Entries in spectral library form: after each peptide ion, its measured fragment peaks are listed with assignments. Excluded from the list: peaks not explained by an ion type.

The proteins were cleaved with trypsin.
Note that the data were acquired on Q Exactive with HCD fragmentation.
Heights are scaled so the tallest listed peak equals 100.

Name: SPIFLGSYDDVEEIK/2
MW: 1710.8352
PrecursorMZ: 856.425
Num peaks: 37
120.0807 22 immonium F
129.1022 9 y1-H2O
130.0863 6 y1-NH3
136.0756 10 immonium Y
147.1129 11 y1
157.0971 29 a2
183.1492 28 internal-PI-CO
185.0921 47 b2
211.1440 24 internal-PI
215.1390 6 internal-EI-CO
229.1183 7 internal-VE
233.1659 16 internal-IF-CO
243.1335 7 internal-EI
260.1973 13 y2
261.1602 13 internal-IF
280.1658 26 b3-H2O
298.1764 72 b3
358.2129 16 internal-PIF
371.2309 8 y3-H2O
389.2411 9 y3
417.2503 28 a4
427.2346 8 b4-H2O
445.2448 55 b4
500.2697 6 y4-H2O
518.2830 21 y4
530.3349 14 a5
540.3205 6 b5-H2O
558.3299 17 b5
617.3522 18 y5
732.3847 13 y6
847.4050 12 y7
1010.4696 14 y8
1097.4987 22 y9
1154.5209 100 y10
1267.6056 51 y11
1414.6755 44 y12
1527.7585 8 y13
Confidence in the match: very strong